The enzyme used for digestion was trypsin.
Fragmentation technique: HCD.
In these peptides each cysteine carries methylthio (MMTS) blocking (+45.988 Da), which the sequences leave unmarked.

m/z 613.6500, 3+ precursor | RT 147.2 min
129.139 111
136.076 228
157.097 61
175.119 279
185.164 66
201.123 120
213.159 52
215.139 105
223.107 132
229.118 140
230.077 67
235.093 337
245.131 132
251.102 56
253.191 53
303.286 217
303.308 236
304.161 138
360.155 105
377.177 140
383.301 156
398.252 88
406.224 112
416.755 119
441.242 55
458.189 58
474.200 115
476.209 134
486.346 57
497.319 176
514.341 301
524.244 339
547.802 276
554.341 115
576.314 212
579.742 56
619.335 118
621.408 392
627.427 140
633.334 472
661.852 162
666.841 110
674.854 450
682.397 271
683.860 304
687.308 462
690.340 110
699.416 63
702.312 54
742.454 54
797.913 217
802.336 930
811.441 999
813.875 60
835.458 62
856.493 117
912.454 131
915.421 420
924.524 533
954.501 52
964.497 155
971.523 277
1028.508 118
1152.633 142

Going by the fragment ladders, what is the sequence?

With a charge of 3+, the precursor at m/z 613.6500 amounts to 1837.928 Da as a neutral molecule.

y series | from C-terminus | start H2O + H+ (19.018):
y1 175.119: +156.101 = R
y3 377.177: +202.058 = possibly A + M, or D + S (order not shown)
y4 524.244: +147.067 = F
y5 687.308: +163.064 = Y
y6 802.336: +115.028 = D
y7 915.421: +113.085 = L/I
y8 1028.508: +113.087 = L/I
Remaining mass between the last y ion and MH+: 810.43 = a gap, not read here

The b series is read from the N-terminus and starts from a proton (1.007):
b? 398.252: +397.245 = a gap, not read here
b? 497.319: +99.067 = V
b? 554.341: +57.022 = G
b? 682.397: +128.056 = Q
b? 811.441: +129.044 = E
b? 924.524: +113.083 = L/I
b? 1152.633: +228.109 = possibly D + L/I, or E + V, or M + P (order not shown)

Reading, N- to C-terminus: <gap 397.245>VGQELLDYF<gap 202.058>R (unresolved stretches are given as masses). L stands for leucine or isoleucine, which have the same mass.

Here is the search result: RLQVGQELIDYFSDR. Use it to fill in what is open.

- RLQ: calculated 397.244, observed 397.245
- SD: calculated 202.059, observed 202.058
Whole peptide: calculated 1837.932 Da, measured 1837.928.

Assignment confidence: 99%
Fragment matches:
- b7, 811.441
- y6, 802.336
- b8, 924.524
- y5, 687.308
- y7, 915.421
- y4, 524.244
- y1, 175.119
- b6, 682.397
- imm. Y, 136.076
- b4, 497.319
- b10, 1152.633
- y3, 377.177
- internal-ID, 229.118
- internal-ID-CO, 201.123
- y8, 1028.508
- b5, 554.341
- b7²⁺, 406.224
- y3-NH3, 360.155
- b3, 398.252
- internal-VG, 157.097